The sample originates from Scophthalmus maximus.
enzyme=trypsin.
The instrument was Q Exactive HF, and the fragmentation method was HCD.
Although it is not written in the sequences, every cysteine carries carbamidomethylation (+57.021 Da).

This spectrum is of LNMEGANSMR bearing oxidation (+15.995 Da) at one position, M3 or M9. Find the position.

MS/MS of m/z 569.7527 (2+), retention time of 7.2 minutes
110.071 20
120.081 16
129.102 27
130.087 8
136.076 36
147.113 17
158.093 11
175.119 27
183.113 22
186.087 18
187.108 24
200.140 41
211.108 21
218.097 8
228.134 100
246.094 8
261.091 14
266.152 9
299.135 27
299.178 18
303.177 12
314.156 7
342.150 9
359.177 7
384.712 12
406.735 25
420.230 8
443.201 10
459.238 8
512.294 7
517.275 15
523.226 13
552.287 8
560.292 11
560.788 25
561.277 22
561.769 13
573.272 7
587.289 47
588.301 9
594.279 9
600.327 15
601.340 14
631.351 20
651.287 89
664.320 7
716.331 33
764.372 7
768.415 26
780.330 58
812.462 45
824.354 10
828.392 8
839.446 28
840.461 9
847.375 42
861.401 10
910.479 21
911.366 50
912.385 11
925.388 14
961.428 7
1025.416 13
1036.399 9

The modification is assigned to M9: LNMEGANSM[Oxidation]R. The site that agrees with y4 at 523.226, y6 at 651.287 and y7 at 780.330 is M9 and not M3.

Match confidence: firm, 99%
Explained peaks: 175.119 y1, 523.226 y4, 651.287 y6, 780.330 y7, 911.366 y8, 1025.416 y9, 228.134 b2, 359.177 b3, 158.093 y1-NH3, 587.289 y6-CH4SO, 716.331 y7-CH4SO, 847.375 y8-CH4SO, 211.108 b2-NH3, 342.150 b3-NH3, 200.140 a2